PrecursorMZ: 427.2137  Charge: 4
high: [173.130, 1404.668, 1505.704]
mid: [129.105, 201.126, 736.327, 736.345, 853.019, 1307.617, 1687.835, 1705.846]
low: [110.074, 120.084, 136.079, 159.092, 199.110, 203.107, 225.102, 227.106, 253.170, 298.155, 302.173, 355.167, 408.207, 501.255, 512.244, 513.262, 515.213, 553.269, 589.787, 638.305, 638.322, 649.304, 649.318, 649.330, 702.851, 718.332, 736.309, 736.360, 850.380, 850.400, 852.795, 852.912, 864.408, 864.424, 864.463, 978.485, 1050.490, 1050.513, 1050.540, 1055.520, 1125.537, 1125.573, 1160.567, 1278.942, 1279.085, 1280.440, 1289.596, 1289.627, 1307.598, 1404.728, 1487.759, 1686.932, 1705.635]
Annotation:
y4 512.244
y5 +H 649.304
y6 +S 736.345
y7 +K 864.424
y8 +W 1050.513
y9²⁺ +Q 589.787
y10 +E 1307.617
y11 +P 1404.668
y12 +T 1505.704
b2 +SL 201.126
b3 +T 302.173
y6-H2O 718.332
y9-H2O 1160.567
y10-H2O 1289.596
b6-H2O 638.322
a2 173.130
int(TP) 199.110
immonium H 110.074
immonium W 159.092
Candidate: SLTPEQWKSHRSYS
Confidence: very strong
PTMs: none; Elemental formula: C75H112N22O24; Error: +2.2 ppm; Share of listed intensity explained: 51%; Bonds covered: 9 of 13; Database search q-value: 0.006; Stretches of unproven order: S1-L2, R11-S14

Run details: In terms of species, the sample is from Homo sapiens. Recorded for this sample: run type: fraction series; strain: IHW09100; material: HLA-homozygous B lymphoblastoid cells; medium: RPMI with 15% fetal bovine serum and sodium pyruvate; extract: HLA-DQ-bound peptides (SPVL3 antibody affinity eluate); fraction: RP-HPLC fraction 18. The peptides under study were measured in the absence of a protease digestion step. The mass spectrometer was TripleTOF 5600.